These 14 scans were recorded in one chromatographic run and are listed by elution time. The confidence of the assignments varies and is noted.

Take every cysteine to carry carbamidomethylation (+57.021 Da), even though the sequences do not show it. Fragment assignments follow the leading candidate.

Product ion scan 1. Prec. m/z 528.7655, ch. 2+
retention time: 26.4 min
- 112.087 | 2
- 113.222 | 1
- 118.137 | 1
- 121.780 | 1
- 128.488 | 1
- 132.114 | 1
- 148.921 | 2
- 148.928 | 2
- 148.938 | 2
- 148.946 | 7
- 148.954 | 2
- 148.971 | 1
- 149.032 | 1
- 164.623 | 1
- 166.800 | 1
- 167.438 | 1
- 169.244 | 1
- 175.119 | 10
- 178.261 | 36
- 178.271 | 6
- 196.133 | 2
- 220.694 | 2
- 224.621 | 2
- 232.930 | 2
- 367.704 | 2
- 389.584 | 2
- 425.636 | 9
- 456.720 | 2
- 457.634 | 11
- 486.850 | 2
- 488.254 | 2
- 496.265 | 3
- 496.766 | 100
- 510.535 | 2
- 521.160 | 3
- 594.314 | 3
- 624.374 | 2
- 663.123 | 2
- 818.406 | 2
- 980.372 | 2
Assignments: no ion series assigned
Interpretation: not identified

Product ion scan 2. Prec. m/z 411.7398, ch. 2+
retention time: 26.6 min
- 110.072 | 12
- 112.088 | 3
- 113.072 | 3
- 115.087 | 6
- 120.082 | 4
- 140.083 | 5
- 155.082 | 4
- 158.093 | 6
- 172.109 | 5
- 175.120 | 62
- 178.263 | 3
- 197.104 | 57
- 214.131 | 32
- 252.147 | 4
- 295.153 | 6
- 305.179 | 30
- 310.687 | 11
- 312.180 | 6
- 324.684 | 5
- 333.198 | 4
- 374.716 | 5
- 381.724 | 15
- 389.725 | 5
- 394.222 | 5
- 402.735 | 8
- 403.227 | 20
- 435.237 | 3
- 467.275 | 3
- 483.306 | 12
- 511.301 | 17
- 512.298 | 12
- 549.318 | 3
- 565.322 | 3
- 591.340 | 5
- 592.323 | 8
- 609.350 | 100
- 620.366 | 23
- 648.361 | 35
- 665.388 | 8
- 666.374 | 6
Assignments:
ion	m/z
y1	175.12
y2	312.18
y4	512.30
y5	609.35
y5(2+)	305.18
b2	214.13
b5	511.30
b6	648.36
b6(2+)	324.68
y1-17	158.09
y2-17	295.15
y5-18	591.34
y5-17	592.32
y6-17(2+)	374.72
b2-17	197.10
b4-18	394.22
a5	483.31
a6	620.37
precursor-18(2+)	402.74
precursor-17(2+)	403.23
internal PTVH	435.24
imm H	110.07
imm R-17	112.09
Interpretation: GRPTVHR
Confidence: tentative

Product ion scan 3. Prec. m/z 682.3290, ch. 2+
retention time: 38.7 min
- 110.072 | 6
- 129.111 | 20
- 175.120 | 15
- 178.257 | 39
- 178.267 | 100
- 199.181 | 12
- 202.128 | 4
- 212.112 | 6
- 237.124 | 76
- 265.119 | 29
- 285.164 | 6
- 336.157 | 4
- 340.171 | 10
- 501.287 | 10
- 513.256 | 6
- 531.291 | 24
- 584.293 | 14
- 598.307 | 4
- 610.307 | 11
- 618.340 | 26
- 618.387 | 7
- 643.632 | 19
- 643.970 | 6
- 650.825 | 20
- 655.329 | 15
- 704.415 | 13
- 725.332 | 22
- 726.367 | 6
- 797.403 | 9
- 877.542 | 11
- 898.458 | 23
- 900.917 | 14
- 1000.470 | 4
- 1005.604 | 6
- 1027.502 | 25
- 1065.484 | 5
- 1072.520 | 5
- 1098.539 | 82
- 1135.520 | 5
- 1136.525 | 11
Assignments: no ion series assigned
Interpretation: unidentified

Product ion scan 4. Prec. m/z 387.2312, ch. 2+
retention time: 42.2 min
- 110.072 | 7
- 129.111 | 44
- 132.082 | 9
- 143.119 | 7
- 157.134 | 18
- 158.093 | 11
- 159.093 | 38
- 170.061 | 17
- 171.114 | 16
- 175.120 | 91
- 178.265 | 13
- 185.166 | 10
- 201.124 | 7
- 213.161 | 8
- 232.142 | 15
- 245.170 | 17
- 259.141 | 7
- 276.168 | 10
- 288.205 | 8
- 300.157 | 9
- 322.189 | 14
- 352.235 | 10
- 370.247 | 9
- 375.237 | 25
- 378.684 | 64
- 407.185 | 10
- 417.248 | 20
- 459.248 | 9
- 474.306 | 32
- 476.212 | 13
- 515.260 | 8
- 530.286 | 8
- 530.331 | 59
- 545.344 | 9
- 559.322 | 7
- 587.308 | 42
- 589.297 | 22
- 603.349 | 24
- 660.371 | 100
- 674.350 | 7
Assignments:
ion	m/z
y1	175.12
y2	276.17
y3	375.24
y4	474.31
y5	603.35
y6	660.37
b2	171.11
b3	300.16
y1-17	158.09
y2-17	259.14
a2	143.12
Interpretation: LGEVVTR
Confidence: fairly confident

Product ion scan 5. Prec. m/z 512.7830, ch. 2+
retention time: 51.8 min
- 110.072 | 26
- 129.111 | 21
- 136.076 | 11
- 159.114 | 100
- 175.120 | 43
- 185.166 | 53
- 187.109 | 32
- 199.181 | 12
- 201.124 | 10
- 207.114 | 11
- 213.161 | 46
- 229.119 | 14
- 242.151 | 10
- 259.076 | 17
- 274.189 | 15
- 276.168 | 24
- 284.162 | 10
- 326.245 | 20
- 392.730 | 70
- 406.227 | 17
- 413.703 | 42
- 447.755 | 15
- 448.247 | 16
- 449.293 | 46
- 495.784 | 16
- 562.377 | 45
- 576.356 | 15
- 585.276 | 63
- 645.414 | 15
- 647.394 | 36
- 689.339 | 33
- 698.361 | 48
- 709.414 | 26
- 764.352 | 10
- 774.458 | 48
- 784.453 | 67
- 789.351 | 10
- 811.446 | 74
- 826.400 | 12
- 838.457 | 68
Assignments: no ion series assigned
Interpretation: none found

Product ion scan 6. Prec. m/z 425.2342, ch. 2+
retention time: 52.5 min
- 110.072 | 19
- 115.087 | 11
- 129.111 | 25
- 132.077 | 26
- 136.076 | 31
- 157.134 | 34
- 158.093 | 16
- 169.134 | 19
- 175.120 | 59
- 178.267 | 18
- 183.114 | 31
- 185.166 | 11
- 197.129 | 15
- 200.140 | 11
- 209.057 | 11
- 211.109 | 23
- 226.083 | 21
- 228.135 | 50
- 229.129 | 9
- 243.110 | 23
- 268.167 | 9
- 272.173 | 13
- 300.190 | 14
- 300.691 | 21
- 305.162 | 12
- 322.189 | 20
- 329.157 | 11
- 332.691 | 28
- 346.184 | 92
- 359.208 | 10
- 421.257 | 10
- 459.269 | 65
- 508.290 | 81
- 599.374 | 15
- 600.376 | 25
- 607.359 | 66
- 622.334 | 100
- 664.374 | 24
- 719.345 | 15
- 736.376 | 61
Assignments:
ion	m/z
y1	175.12
y3	346.18
y4	459.27
y5	622.33
y6	736.38
b2	228.14
y1-17	158.09
y3-17	329.16
y6-17	719.35
b2-17	211.11
a2	200.14
imm Y	136.08
Interpretation: LNYLGNR
Confidence: fairly confident

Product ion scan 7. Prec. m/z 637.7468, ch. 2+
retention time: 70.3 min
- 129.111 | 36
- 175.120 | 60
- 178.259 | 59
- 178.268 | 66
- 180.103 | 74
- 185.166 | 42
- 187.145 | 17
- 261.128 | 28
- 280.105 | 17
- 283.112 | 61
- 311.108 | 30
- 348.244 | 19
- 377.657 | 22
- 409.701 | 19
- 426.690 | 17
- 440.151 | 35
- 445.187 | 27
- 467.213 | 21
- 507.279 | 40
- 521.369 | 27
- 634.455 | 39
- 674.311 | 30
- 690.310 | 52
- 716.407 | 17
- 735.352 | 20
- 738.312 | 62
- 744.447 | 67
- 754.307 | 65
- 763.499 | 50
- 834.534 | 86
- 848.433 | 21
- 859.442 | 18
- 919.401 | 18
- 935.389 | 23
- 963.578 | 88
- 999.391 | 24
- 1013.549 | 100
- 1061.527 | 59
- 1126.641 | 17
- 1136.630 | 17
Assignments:
ion	m/z
y1	175.12
y6	754.31
y6(2+)	377.66
y9	999.39
y6-64	690.31
y9-64	935.39
Interpretation: SGMGGMPM(+15.99)M(+15.99)GMR
Confidence: doubtful
Close rivals: SGMGGMPM(+15.99)MGM(+15.99)R [doubtful]; SGMGGMPMM(+15.99)GM(+15.99)R [doubtful]; SGMGGM(+15.99)PMM(+15.99)GMR [doubtful]
These differ only in where the modification sits.

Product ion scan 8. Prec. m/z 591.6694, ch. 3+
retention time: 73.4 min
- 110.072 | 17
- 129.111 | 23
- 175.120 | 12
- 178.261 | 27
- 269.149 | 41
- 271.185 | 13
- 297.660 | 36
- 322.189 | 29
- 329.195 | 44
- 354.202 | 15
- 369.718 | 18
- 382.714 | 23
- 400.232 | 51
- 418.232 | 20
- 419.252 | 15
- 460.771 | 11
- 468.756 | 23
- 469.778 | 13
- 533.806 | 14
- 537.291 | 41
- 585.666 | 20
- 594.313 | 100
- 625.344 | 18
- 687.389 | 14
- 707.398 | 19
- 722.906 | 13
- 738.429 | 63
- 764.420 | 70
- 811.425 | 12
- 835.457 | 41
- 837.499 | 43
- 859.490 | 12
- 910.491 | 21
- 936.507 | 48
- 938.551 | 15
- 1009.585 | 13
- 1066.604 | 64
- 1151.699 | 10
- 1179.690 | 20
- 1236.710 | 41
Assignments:
ion	m/z
y1	175.12
y3	329.20
y4	400.23
y5	537.29
y5(2+)	269.15
y6	594.31
y6(2+)	297.66
y7	707.40
y7(2+)	354.20
y8	764.42
y8(2+)	382.71
y9	835.46
y9(2+)	418.23
y10	936.51
y10(2+)	468.76
b6	625.34
b7	738.43
b7(2+)	369.72
b8	837.50
b8(2+)	419.25
b9	938.55
b9(2+)	469.78
b10	1009.59
b11	1066.60
b11(2+)	533.81
b12	1179.69
b13	1236.71
b14(2+)	687.39
b15(2+)	722.91
b9-18(2+)	460.77
a12	1151.70
precursor-18(3+)	585.67
imm H	110.07
Interpretation: GSNRPLLVTAGLGHAPGR
Confidence: confident

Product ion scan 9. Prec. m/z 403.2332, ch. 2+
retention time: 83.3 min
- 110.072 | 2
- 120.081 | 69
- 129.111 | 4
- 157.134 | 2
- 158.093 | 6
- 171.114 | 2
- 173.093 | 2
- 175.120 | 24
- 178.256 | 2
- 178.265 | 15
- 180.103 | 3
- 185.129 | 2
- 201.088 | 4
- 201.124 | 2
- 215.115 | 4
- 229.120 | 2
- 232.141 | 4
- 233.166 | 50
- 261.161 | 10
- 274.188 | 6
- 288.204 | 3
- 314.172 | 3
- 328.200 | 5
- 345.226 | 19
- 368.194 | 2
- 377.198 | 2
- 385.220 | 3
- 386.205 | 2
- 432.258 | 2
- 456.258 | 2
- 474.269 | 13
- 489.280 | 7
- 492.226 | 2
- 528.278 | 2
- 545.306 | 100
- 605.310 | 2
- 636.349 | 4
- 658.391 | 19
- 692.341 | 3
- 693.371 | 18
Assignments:
ion	m/z
y1	175.12
y2	232.14
y3	345.23
y4	474.27
y5	545.31
y6	658.39
b2	261.16
y1-17	158.09
y2-17	215.12
y3-17	328.20
y4-18	456.26
y5-17	528.28
a2	233.17
internal LA-28	157.13
internal LG	171.11
internal AE-28	173.09
internal LA	185.13
internal AE	201.09
internal LAE	314.17
imm F	120.08
Interpretation: FLAELGR
Confidence: confident

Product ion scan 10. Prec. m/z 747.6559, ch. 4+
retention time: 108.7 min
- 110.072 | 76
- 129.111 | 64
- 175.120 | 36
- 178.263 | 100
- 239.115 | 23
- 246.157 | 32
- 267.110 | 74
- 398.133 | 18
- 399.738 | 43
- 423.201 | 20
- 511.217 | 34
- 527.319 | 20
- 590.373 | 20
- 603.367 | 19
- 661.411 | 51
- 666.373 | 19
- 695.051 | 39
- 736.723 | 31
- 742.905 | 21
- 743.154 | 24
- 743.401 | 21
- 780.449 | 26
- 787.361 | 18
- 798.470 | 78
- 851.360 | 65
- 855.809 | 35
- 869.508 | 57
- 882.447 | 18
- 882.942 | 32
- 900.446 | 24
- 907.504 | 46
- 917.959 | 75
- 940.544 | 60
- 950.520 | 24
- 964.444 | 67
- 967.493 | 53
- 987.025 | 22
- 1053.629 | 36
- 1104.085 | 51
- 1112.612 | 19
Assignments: no ion series assigned
Interpretation: not identified

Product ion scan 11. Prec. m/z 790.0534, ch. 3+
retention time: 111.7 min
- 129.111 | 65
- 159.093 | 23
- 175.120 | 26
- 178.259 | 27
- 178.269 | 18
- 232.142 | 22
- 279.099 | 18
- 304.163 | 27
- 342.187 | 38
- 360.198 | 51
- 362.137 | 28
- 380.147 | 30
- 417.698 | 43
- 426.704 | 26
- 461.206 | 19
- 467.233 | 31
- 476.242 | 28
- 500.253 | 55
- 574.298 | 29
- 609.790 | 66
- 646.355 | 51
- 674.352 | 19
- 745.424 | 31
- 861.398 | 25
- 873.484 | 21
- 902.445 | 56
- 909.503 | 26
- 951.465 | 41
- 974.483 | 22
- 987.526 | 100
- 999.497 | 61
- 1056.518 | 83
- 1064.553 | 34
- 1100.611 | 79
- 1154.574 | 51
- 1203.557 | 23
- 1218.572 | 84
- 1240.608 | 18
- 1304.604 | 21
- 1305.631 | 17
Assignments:
ion	m/z
y1	175.12
y6	674.35
y8	902.45
y9	999.50
y9(2+)	500.25
y10	1056.52
y11	1203.56
y12	1304.60
b8(2+)	426.70
b9	951.47
b9(2+)	476.24
b10	1064.55
y12-64	1240.61
b8-18(2+)	417.70
b9-18(2+)	467.23
b11-18(2+)	574.30
Interpretation: DRHGGEVTVLTM(+15.99)GPPMAEDALR
Confidence: fairly confident
Another precursor seems to contribute: YDTVINQVGITEAR/2 at m/z 789.91, with b2 279.10, b3 380.15, y6 646.36, y7 745.42, y8 873.48, y9 987.53, y10 1100.61

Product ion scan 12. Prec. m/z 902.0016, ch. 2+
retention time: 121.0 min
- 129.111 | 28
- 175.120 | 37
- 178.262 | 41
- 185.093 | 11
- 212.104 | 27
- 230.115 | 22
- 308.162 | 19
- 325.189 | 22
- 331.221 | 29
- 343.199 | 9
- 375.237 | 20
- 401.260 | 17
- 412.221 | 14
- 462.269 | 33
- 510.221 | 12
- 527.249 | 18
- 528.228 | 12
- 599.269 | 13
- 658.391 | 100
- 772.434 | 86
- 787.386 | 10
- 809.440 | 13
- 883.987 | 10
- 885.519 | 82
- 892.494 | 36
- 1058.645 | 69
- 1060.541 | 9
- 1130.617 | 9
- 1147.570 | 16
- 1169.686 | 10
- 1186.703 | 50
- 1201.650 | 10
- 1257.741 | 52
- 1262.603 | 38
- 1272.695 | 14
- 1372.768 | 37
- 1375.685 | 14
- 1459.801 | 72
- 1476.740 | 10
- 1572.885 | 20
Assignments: no ion series assigned
Interpretation: no confident match

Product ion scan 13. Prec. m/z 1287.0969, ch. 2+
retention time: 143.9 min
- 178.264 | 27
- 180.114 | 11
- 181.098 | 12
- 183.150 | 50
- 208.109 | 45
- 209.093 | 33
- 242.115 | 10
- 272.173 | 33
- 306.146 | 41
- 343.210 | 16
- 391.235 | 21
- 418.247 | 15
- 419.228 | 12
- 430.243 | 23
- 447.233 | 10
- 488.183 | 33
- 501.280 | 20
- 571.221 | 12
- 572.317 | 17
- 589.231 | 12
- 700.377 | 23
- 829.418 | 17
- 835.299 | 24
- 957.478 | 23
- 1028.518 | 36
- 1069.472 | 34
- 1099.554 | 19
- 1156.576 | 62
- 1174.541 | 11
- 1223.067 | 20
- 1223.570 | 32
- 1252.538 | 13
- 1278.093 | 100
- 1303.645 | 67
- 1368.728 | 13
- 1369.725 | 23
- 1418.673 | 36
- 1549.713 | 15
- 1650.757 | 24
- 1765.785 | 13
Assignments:
ion	m/z
y2	272.17
y3	343.21
y4	430.24
y5	501.28
y6	572.32
y7	700.38
y8	829.42
y9	957.48
y10	1028.52
y11	1099.55
y12	1156.58
y13	1303.65
y14	1418.67
y15	1549.71
y16	1650.76
y17	1765.79
y21(2+)	1069.47
y23(2+)	1174.54
y24(2+)	1223.07
b2-18	208.11
b2-17	209.09
b3-17	306.15
b4-18	418.25
b4-17	419.23
b12-18	1252.54
precursor-18(2+)	1278.09
internal PSG	242.12
internal PSGMD	488.18
internal PSGMDT	589.23
y24(2+) M+1	1223.57
Interpretation: QPPLPSGMDTMDFGAAQEQAASAPR
Confidence: confident

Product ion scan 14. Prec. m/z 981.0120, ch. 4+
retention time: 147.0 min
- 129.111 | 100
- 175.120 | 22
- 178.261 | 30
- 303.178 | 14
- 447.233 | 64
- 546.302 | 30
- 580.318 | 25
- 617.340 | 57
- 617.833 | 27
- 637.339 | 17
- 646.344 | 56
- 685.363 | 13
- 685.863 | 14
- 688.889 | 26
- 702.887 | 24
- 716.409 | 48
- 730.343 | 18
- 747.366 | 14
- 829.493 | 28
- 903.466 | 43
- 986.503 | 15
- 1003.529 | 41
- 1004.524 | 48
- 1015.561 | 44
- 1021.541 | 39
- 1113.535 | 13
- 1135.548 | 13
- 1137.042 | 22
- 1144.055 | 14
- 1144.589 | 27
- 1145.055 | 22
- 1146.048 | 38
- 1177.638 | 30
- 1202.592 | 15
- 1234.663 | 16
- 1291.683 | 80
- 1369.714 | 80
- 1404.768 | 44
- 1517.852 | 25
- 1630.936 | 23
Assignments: no ion series assigned
Interpretation: no confident match

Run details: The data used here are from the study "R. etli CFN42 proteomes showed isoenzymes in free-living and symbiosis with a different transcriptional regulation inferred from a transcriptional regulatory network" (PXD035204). This one is from Rhizobium etli CFN 42. Conditions of this sample: strain: CFN42; material: bacteroids from root nodules; setting: symbiosis with Phaseolus vulgaris; time: 18 days post-inoculation. Proteins were subjected to digestion with trypsin. Which instrument and fragmentation? LTQ and HCD.